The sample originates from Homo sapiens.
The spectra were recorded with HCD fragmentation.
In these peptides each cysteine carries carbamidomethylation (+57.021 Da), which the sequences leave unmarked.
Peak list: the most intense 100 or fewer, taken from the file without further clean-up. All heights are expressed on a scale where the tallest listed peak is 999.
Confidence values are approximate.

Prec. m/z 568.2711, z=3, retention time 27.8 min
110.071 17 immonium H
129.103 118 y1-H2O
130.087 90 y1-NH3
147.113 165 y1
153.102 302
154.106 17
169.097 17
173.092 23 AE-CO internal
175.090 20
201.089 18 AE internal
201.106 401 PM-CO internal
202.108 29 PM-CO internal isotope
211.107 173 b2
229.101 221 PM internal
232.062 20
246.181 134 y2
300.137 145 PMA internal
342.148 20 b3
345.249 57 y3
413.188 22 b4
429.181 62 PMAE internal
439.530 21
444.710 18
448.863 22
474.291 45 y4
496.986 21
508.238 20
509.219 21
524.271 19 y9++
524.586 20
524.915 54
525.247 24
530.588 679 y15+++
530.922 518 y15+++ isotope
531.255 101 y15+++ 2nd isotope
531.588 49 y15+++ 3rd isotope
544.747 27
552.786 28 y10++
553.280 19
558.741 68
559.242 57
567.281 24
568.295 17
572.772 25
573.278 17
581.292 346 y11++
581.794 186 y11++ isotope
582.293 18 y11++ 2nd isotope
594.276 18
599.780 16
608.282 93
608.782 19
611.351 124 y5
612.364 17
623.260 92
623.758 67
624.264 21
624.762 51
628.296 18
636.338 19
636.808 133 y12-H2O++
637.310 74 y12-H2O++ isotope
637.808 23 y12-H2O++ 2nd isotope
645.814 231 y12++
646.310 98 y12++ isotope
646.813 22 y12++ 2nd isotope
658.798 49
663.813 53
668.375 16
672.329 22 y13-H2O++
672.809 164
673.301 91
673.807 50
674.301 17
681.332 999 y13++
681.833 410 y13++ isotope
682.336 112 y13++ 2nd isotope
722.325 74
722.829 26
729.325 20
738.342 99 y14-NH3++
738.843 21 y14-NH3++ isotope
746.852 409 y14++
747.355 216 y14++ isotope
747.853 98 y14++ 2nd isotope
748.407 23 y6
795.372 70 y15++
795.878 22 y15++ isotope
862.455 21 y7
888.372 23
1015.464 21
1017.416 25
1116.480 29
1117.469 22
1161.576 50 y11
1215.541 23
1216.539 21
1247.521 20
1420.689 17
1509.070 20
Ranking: {"[Acetyl]-APMAEGGGQNHHEVVK": 0.99}
Modified residues: acetylation on the N-terminus | Matched intensity: 77% | Species: Homo sapiens | Observed mass: 1701.791 Da | Residues the ladder does not order: G8-Q9